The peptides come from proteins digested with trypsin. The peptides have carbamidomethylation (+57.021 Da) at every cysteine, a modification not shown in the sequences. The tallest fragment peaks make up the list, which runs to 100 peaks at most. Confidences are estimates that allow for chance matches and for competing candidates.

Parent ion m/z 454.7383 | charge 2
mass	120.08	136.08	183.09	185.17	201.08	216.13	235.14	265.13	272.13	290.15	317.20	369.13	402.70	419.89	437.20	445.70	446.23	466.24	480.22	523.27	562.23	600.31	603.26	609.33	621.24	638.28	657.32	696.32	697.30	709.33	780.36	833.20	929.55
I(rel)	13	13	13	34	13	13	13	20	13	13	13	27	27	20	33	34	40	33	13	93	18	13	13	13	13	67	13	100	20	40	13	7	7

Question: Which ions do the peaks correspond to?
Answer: y5 638.28, y6 +A 709.33, y7 +A 780.36, b5 523.27, y2-17 272.13, parent-17^2 446.23

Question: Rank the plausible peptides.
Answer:
* KAADHPNR [0.99]

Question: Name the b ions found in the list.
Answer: b5.

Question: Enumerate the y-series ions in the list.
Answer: y5, y6 and y7.

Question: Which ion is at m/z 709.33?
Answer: The m/z 709.33 peak is y6, meaning the last 6 residues (ADHPNR), charge 1+.

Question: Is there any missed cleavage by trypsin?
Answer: 1, located after K1.